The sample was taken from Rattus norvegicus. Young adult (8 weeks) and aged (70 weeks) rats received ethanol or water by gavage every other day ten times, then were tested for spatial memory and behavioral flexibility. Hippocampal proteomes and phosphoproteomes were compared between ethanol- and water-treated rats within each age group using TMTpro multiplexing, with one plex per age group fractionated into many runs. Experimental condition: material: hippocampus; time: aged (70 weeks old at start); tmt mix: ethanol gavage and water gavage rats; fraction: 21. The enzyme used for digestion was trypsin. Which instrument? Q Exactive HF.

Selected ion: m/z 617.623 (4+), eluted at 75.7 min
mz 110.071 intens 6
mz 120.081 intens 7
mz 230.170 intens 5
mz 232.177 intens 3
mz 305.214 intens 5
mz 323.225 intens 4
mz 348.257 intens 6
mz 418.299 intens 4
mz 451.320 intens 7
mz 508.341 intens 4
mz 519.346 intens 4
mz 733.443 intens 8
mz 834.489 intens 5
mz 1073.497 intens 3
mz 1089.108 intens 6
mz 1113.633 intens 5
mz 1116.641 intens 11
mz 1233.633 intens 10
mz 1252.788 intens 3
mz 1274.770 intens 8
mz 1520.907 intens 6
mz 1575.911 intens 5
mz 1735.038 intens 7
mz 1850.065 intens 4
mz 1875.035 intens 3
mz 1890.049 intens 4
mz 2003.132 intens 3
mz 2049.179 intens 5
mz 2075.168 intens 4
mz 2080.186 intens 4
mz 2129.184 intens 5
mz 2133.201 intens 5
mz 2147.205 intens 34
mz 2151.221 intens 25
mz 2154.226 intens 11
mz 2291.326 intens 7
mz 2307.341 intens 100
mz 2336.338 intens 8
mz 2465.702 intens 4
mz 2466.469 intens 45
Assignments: no assignments
Candidates: unknown